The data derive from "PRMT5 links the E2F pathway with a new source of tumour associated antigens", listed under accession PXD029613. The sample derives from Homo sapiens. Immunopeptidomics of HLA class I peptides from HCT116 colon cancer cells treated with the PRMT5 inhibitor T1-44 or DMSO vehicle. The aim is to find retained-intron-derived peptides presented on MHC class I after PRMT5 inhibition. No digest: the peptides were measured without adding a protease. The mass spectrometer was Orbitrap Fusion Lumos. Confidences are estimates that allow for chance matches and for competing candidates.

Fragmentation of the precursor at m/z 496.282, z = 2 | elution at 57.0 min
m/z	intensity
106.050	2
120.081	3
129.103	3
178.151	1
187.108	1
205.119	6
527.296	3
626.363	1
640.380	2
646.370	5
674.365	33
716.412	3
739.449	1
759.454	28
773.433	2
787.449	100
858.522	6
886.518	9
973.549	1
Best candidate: AERVAFLVS (prob. 0.80); alternatively REGLAFLVS (prob. 0.15)
Measured neutral mass: 990.549 Da
Peak assignments (top candidate): b7 (787.449), b6 (674.365), a7 (759.454), b8 (886.518), y2 (205.119), a8 (858.522), a6 (646.370), b5 (527.296), immonium F (120.081), y1 (106.050), y2-H2O (187.108)